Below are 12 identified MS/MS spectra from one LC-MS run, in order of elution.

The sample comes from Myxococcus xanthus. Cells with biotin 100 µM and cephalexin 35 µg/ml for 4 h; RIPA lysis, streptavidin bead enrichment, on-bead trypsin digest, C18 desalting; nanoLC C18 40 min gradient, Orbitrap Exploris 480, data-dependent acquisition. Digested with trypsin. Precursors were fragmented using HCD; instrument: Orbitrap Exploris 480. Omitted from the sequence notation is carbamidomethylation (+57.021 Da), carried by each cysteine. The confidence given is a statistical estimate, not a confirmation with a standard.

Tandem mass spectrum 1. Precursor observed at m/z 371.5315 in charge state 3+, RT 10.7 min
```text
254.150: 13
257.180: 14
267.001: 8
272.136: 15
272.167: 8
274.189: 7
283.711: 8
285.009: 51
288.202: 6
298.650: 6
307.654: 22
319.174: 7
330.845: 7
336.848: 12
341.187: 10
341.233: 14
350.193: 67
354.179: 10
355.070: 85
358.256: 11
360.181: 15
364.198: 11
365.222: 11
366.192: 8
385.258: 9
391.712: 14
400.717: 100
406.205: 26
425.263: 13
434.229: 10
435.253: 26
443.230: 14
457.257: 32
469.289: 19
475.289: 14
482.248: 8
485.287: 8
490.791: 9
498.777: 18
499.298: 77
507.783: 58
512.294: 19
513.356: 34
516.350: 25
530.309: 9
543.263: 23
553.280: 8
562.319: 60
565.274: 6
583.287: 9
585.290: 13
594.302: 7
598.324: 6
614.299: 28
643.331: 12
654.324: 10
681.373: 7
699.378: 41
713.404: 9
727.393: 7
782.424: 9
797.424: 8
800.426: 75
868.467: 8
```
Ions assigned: 319.174: y(3) +GSR; 406.205: y(4) +S; 543.263: y(5) +H; 272.136: y(5)(2+); 614.299: y(6) +A; 307.654: y(6)(2+); 727.393: y(7) +I; 364.198: y(7)(2+); 443.230: y(9)(2+) +GT; 298.650: y(6)-H2O(2+); 434.229: y(9)-H2O(2+)
Ranking: {"NLGTIAHSGSR": 0.90}
Theoretical neutral mass: 1111.5734 Da
Order taken from the database: N1-L2, G3-T4, G9-R11
Likely interfering peptide: VTITHSSGLAK (3+, m/z 371.88): 475.289: y(5); 562.319: y(6); 699.378: y(7); 800.426: y(8)

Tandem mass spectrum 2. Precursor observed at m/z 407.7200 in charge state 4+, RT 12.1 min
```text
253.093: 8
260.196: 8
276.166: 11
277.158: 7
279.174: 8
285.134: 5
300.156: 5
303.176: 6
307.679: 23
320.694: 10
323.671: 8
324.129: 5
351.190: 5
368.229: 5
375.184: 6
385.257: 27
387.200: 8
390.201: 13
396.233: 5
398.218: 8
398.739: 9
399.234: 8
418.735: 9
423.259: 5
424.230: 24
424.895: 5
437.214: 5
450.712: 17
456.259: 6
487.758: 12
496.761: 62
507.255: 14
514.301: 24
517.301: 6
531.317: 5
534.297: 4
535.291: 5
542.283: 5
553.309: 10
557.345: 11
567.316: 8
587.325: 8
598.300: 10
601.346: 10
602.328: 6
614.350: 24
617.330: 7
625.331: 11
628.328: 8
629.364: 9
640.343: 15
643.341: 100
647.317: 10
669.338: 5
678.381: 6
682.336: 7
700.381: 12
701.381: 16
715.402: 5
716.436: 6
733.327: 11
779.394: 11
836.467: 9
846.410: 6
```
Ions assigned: 456.259: y(4); 553.309: y(5) +P; 277.158: y(5)(2+); 640.343: y(6) +S; 836.467: y(8) +PV; 418.735: y(8)(2+); 387.200: y(11)(3+) +AHD; 424.895: y(12)(3+) +I; 628.328: y(12)-NH3(2+)
Ranking: {"GAQVIAHDPVSPHTAK": 0.90}
Theoretical neutral mass: 1626.8478 Da
Order taken from the database: G1-V4, A6-D8, P9-V10, H13-K16
Likely interfering peptide: EVGRPDGSYIK (3+, m/z 407.55): 260.196: y(2); 423.259: y(3); 567.316: y(5); 682.336: y(6); 779.394: y(7)

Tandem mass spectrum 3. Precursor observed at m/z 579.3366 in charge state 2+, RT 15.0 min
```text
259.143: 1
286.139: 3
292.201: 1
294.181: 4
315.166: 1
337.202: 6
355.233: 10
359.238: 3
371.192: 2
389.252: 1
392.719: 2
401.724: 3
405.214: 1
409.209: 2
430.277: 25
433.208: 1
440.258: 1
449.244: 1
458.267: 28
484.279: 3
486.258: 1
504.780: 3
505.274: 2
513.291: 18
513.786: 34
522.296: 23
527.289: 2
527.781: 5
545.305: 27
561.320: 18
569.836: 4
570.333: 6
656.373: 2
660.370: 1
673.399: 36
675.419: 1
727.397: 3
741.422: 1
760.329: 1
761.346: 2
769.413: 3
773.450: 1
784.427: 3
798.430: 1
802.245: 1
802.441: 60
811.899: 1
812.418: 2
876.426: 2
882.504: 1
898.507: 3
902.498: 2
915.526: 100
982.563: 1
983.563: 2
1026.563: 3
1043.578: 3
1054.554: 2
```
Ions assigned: 389.252: y(3) +ITR; 660.370: y(6) +AAE; 773.450: y(7) +L; 902.498: y(8) +E; 769.413: b(7); 882.504: b(8) +I; 983.563: b(9) +T; 259.143: y(2)-NH3; 570.333: prec-H2O(2+)
Ranking: {"VRELAAEITR": 0.90}
Theoretical neutral mass: 1156.6564 Da
Order taken from the database: V1-R2, A5-E7
Likely interfering peptide: LQIEKDALAR (2+, m/z 578.84): 355.233: b(3); 359.238: y(3); 430.277: y(4); 484.279: b(4); 545.305: y(5); 673.399: y(6); 727.397: b(6); 802.441: y(7); 915.526: y(8); 982.563: b(9)

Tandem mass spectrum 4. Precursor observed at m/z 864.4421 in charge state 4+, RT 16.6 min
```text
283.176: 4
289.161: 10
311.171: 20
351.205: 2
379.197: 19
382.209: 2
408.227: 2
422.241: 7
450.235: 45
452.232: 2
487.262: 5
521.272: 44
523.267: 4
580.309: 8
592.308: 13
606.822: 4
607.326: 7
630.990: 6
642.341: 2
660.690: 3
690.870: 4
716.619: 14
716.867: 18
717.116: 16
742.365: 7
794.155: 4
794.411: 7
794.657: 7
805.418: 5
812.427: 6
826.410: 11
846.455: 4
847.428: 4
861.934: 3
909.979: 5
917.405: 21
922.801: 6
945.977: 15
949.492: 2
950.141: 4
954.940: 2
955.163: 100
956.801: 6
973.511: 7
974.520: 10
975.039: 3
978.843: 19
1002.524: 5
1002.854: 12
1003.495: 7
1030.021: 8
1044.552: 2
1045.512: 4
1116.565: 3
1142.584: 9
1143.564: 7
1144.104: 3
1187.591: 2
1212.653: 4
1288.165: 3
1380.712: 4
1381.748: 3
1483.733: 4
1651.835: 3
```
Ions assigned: 289.161: y(2) +NR; 917.405: y(10); 1045.512: y(11) +K; 1187.591: y(13) +AA; 1483.733: y(16) +PQA; 742.365: y(16)(2+); 1651.835: y(18) +PA; 826.410: y(18)(2+); 861.934: y(19)(2+) +A; 945.977: y(21)(2+) +PA; 630.990: y(21)(3+); 1030.021: y(23)(2+) +PA; 1142.584: y(25)(2+) +PQ; 847.428: y(27)(3+) +QK; 922.801: y(29)(3+) +PE; 955.163: y(30)(3+) +P; 978.843: y(31)(3+) +A; 1002.524: y(32)(3+) +A; 794.155: y(34)(4+) +PA; 379.197: b(4); 450.235: b(5) +A; 521.272: b(6) +A; 592.308: b(7) +A; 351.205: a(4); 422.241: a(5); 311.171: int. APAA; 408.227: int. PAAAP; 580.309: int. PPEQK; 794.411: y(34)(4+)+i; 794.657: y(34)(4+)+2i; 1002.854: y(32)(3+)+i
Ranking: {"(-17.03)-QVAPAAAPPEQKPQPAPAAPAPQAAAKPASSGGGDNR": 0.90}
Theoretical neutral mass: 3453.7389 Da
Order taken from the database: Q1-A3, P9-E10, Q11-K12, P13-Q14, P15-A16, P17-A18, P20-A21, P22-A24, P28-D35, N36-R37

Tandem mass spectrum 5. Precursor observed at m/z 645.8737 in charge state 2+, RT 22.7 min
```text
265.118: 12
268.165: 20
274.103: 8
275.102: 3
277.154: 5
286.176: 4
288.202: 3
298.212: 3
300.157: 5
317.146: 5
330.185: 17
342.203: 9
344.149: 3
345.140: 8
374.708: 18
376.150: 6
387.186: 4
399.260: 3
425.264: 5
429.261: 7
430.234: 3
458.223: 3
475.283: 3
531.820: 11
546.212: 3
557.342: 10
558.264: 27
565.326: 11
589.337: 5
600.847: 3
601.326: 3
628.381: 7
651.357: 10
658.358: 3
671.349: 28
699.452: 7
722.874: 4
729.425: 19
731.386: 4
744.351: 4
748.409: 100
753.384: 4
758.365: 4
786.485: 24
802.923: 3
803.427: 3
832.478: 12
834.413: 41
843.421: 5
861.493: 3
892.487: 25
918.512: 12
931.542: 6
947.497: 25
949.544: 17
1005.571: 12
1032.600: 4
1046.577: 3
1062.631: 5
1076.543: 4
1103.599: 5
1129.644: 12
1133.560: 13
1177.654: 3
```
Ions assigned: 699.452: y(6); 786.485: y(7) +S; 949.544: y(8) +Y; 475.283: y(8)(2+); 1062.631: y(9) +L; 531.820: y(9)(2+); 1177.654: y(10) +D; 589.337: y(10)(2+); 342.203: b(3) +LDL; 931.542: y(8)-H2O
Ranking: {"LDLYSSLRPVK": 0.90}
Theoretical neutral mass: 1289.7343 Da
Order taken from the database: S6-K11
Likely interfering peptide: VMVVVSDTGQGIPPEHLR (3+, m/z 645.34): 288.202: y(2); 330.185: b(3); 425.264: y(3); 651.357: y(5); 748.409: y(6); 861.493: y(7); 918.512: y(8); 1046.577: y(9); 1103.599: y(10)

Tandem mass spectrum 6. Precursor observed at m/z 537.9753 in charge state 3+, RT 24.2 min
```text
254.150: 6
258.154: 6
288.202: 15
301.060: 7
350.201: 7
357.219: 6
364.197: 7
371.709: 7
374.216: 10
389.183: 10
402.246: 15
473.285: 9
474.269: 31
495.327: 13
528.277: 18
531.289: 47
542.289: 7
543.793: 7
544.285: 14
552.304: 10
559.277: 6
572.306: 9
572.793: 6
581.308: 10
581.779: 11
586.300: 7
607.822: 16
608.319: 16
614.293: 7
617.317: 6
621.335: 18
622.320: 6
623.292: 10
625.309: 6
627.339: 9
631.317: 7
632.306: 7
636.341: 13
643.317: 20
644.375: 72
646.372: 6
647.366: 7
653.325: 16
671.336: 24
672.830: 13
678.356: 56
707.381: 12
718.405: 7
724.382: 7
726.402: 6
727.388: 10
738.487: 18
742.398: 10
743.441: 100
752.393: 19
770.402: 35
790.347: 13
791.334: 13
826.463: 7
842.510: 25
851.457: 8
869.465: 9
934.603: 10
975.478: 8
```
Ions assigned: 288.202: y(2) +LR; 402.246: y(3) +N; 531.289: y(4) +E; 644.375: y(5) +L; 743.441: y(6) +V; 842.510: y(7) +V; 671.336: b(6); 770.402: b(7) +V; 869.465: b(8) +V; 653.325: b(6)-H2O; 752.393: b(7)-H2O; 851.457: b(8)-H2O
Ranking: {"ELKDGQVVVLENLR": 0.99}
Theoretical neutral mass: 1610.8992 Da
Order taken from the database: E1-Q6, L13-R14
Likely interfering peptide: RTGSAAMDLAYVAAGR (3+, m/z 537.28): 258.154: b(2); 374.216: y(4); 473.285: y(5); 544.285: b(6); 707.381: y(7); 790.347: b(8)

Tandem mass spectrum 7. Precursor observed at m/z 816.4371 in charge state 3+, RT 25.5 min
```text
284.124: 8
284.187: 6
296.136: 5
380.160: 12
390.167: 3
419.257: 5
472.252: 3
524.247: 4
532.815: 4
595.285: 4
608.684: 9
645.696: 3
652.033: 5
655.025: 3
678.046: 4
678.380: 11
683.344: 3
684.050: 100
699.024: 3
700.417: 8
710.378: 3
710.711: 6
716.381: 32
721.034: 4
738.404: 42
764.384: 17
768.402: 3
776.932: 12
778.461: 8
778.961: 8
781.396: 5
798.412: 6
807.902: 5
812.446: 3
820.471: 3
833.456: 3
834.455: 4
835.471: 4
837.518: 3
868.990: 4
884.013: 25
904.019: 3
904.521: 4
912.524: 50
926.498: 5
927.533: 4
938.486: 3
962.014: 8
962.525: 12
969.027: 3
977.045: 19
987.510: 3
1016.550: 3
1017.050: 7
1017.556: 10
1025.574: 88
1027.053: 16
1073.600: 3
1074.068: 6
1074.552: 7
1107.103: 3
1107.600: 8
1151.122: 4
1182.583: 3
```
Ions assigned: 419.257: y(7)(2+); 700.417: y(12)(2+); 778.461: y(14)(2+) +GV; 884.013: y(16)(2+) +PN; 912.524: y(17)(2+) +G; 977.045: y(18)(2+) +E; 1025.574: y(19)(2+) +P; 684.050: y(19)(3+); 1107.103: y(20)(2+) +Y; 738.404: y(20)(3+); 820.471: y(7)-NH3; 904.019: y(17)-NH3(2+); 1017.050: y(19)-NH3(2+); 380.160: b(3)-H2O; 284.124: int. PEG; 390.167: int. YPE; 778.961: y(14)(2+)+i; 904.521: y(17)-NH3(2+)+i; 1017.556: y(19)-NH3(2+)+i; 1107.600: y(20)(2+)+i
Ranking: {"FSYPEGPNGVNVLHVPVNRPVR": 0.90}
Theoretical neutral mass: 2446.2870 Da
Order taken from the database: F1-S2, P7-N8, G9-V10, N11-V15, P16-R22

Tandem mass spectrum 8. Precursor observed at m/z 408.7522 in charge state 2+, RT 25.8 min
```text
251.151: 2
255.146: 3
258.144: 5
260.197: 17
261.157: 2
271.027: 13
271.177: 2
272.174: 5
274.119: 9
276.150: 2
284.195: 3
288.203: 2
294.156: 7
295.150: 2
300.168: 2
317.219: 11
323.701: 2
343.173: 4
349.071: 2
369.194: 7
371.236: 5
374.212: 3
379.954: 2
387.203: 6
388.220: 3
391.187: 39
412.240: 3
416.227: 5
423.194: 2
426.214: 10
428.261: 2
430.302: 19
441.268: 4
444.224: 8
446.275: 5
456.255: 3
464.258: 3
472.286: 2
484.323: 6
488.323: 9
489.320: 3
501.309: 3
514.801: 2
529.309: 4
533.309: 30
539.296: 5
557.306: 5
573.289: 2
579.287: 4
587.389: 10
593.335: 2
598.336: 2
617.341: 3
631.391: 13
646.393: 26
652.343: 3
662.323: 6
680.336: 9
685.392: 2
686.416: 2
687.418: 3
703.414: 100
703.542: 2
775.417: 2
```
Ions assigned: 260.197: y(2) +IK; 446.275: y(3) +W; 533.309: y(4) +S; 646.393: y(5) +I; 323.701: y(5)(2+); 703.414: y(6) +G; 284.195: b(3) +LGI; 371.236: b(4) +S; 557.306: b(5) +W; 685.392: y(6)-H2O; 539.296: b(5)-H2O; 258.144: int. GIS; 274.119: int. SW; 369.194: int. ISW-H2O; 387.203: int. ISW; 444.224: int. GISW
Ranking: {"LGISWIK": 0.95}
Theoretical neutral mass: 815.4905 Da
Order taken from the database: I6-K7

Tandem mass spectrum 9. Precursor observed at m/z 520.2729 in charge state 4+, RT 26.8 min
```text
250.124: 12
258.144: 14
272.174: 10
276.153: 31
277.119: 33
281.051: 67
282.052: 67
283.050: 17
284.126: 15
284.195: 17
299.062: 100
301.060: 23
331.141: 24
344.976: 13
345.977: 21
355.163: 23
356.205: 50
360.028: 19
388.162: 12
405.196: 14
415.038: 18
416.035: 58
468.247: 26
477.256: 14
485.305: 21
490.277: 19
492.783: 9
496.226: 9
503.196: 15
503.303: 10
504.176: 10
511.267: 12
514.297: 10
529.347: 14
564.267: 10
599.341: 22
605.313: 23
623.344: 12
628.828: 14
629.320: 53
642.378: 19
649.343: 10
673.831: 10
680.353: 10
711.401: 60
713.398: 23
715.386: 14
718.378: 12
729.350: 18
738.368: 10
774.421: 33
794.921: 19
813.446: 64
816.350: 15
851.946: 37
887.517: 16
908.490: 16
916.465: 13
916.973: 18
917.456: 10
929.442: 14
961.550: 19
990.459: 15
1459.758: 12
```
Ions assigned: 485.305: y(5); 711.401: y(7) +PE; 356.205: y(7)(2+); 961.550: y(9) +HL; 599.341: y(11)(2+) +HV; 713.398: y(13)(2+) +DI; 794.921: y(14)(2+) +Y; 851.946: y(15)(2+) +N; 916.465: y(16)(2+) +E; 916.973: y(16)(2+)+i
Ranking: {"VFENYDIHVHLPEGAIPK": 0.90}
Theoretical neutral mass: 2077.0633 Da
Order taken from the database: V1-F2, D6-I7, H8-V9, H10-L11, P12-E13, G14-K18

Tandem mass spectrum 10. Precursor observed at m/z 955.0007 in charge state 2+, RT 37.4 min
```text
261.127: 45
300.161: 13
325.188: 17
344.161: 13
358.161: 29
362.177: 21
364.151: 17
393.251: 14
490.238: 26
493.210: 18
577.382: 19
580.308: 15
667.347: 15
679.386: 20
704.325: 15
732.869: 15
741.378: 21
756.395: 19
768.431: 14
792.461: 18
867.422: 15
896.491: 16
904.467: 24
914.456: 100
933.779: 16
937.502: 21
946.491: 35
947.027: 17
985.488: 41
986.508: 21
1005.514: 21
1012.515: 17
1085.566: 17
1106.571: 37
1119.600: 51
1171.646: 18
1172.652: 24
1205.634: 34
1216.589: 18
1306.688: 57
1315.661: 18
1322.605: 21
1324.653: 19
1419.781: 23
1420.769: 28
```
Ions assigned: 393.251: y(3) +FVK; 577.382: y(5) +AL; 1106.571: y(10); 1205.634: y(11) +V; 1306.688: y(12) +T; 1419.781: y(13) +L; 261.127: b(2) +M(+15.99)L; 362.177: b(3) +T; 490.238: b(4) +Q; 344.161: b(3)-H2O; 946.491: prec-NH3(2+)
Ranking: {"M(+15.99)LTQLTVDADEVALFVK": 0.99}
Theoretical neutral mass: 1907.9914 Da
Order taken from the database: M1-L2, D8-V12, A13-L14, F15-K17

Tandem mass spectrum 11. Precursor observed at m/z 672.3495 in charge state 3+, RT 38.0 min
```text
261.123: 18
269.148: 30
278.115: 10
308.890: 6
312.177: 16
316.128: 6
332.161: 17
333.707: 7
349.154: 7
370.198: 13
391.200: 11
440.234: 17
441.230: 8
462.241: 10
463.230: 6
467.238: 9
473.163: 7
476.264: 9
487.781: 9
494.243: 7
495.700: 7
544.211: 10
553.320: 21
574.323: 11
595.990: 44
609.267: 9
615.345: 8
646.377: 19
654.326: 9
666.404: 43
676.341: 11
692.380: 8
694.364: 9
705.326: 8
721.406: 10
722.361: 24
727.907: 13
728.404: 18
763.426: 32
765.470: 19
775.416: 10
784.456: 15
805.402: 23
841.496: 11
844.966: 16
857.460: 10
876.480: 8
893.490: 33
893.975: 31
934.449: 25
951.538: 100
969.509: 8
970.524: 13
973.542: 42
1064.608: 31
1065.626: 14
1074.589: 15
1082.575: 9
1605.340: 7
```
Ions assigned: 312.177: y(2) +HR; 440.234: y(3) +Q; 553.320: y(4) +L; 666.404: y(5) +L; 333.707: y(5)(2+); 765.470: y(6) +V; 951.538: y(8) +GE; 476.264: y(8)(2+); 1064.608: y(9) +I; 646.377: y(11)(2+) +NL; 727.907: y(12)(2+) +Y; 763.426: y(13)(2+) +A; 844.966: y(14)(2+) +Y; 893.490: y(15)(2+) +P; 595.990: y(15)(3+); 473.163: b(4)-NH3; 544.211: b(5)-NH3; 261.123: int. PY; 278.115: int. YN; 332.161: int. PYA; 391.200: int. YNL; 609.267: int. PYAYN; 728.404: y(12)(2+)+i
Ranking: {"DNPYAYNLIGEVLLQHR": 0.99}
Theoretical neutral mass: 2014.0272 Da
Order taken from the database: D1-N2, N7-L8, G10-E11, H16-R17

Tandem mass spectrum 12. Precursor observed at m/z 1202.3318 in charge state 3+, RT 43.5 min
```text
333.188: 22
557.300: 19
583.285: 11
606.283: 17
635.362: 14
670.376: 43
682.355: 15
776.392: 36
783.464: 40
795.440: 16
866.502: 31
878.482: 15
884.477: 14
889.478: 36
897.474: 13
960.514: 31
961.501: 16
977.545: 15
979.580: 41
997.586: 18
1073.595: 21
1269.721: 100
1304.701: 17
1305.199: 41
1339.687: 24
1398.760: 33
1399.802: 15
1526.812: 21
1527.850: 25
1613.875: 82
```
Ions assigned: 333.188: y(3) +GTR; 606.283: y(6) +SAD; 776.392: y(8) +GL; 889.478: y(9) +L; 960.514: y(10) +A; 1073.595: y(11) +I; 1269.721: y(13) +PV; 635.362: y(13)(2+); 1398.760: y(14) +E; 1526.812: y(15) +Q; 1613.875: y(16) +S; 1304.701: y(26)(2+); 557.300: b(6); 670.376: b(7) +L; 783.464: b(8) +I; 997.586: b(10) +TL; 866.502: b(9)-H2O; 979.580: b(10)-H2O; 583.285: int. PTGAQQ; 1305.199: y(26)(2+)+i
Ranking: {"ASGELVLITLPTGAQQVLTVSQEPVIALGLSADGTR": 0.90}
Theoretical neutral mass: 3603.9723 Da
Order taken from the database: A1-V6, T9-L10, P11-V20, P24-V25, G29-L30, S31-D33, G34-R36